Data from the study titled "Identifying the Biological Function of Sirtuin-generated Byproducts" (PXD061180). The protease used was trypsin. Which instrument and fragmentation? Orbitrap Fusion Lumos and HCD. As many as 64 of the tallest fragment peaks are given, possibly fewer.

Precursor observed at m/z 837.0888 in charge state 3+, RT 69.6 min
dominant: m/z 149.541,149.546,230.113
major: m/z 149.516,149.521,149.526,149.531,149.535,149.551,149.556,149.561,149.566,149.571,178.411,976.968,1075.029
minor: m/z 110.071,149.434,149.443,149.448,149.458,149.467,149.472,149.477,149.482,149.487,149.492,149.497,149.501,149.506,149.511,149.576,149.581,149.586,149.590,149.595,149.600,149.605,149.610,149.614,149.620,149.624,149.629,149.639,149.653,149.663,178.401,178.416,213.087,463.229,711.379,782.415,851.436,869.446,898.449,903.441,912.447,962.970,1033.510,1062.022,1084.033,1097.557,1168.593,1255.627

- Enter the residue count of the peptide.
  Residues: 20.

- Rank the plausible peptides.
  (+304.21)-GYWASLDASTQTTHELTIPN - 99%

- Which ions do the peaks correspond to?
  imm(H) 110.071, y2-NH3 213.087, y2 230.113, b3 711.379, b4 782.415, b5-H2O 851.436, b5 869.446, b14-H2O++ 903.441, b14++ 912.447, b15++ 976.968, b16++ 1033.510, b17-H2O++ 1075.029, b17++ 1084.033, b7 1097.557, b8 1168.593, b9 1255.627